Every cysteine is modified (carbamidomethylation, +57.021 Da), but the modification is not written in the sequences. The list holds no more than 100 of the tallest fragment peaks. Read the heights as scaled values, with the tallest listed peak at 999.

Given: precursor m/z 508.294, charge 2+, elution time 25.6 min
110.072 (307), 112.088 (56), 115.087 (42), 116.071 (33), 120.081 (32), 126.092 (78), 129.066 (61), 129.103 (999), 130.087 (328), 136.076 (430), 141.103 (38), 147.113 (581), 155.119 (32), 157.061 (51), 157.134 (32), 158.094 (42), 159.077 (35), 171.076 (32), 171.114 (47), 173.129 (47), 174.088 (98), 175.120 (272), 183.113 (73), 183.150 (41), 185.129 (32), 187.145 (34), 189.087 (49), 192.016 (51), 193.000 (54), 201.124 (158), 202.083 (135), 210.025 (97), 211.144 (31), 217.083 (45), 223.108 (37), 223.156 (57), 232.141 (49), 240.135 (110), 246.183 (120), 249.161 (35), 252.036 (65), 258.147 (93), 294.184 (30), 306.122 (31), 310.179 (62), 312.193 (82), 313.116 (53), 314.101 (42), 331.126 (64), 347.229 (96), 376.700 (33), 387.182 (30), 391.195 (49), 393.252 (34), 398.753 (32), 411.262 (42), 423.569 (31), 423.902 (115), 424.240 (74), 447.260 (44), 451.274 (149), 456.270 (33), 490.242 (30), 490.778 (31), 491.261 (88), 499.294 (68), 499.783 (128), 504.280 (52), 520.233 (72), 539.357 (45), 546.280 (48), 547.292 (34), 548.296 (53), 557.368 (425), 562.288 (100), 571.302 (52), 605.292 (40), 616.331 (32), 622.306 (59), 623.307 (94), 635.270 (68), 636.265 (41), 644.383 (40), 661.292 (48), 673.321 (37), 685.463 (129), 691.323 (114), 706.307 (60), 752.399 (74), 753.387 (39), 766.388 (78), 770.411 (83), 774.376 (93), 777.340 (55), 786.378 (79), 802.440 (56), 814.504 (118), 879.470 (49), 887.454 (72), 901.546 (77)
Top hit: NSEKPITVK, 99%
Mods: none | Molecular formula: C44H78N12O15 | Backbone bonds with an ion: 7 of 8 | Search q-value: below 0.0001 | Neutral mass: 1014.573 Da
Peaks accounted for:
ion	m/z
y1+	147.113
y2+	246.183
y3+	347.229
y5+	557.368
y6+	685.463
y7+	814.504
y8+	901.546
y8++	451.274
b2+	202.083
b3+	331.126
b7+	770.411
y1-H2O+	129.103
y1-NH3+	130.087
y5-H2O+	539.357
y7-H2O++	398.753
b3-H2O+	313.116
b3-NH3+	314.101
b7-H2O+	752.399
b7-NH3+	753.387
b7-H2O++	376.700
a2+	174.088
precursor-H2O++	499.294
precursor-NH3++	499.783
int. PIT-H2O	294.184
int. PIT	312.193
int. PITV	411.262

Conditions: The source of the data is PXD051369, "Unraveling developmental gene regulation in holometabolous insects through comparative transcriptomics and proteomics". The specimen is from Bombyx mori. Conditions of this sample: material: whole animal; time: pupa, day 3 post-pupation; stage: pupa. Proteins were subjected to digestion with trypsin. Measured on Orbitrap Exploris 480 (HCD).